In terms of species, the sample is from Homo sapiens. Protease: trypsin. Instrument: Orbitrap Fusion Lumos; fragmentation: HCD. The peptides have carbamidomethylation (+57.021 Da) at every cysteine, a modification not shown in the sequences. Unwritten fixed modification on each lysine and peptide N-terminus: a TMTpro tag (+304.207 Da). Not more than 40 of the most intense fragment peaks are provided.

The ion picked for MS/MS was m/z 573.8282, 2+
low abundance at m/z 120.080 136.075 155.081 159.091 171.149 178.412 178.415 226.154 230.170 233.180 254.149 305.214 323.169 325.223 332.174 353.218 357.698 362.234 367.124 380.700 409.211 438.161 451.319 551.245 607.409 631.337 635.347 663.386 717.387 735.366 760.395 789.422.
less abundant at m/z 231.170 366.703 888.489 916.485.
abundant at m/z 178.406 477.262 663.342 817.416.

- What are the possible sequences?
  GDWPGVVL (high)

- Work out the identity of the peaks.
  231.170 (y_2), 362.234 (b_1), 477.262 (b_2), 663.342 (b_3), 760.395 (b_4), 817.416 (b_5), 916.485 (b_6), 635.347 (a_3), 789.422 (a_5), 888.489 (a_6), 155.081 (int(PG)), 254.149 (int(PGV)), 353.218 (int(PGVV)), 159.091 (W immonium), 305.214 (tag ion)

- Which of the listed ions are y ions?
  y2.

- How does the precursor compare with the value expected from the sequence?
  Error in ppm: +1.1 (calculated m/z 573.8276).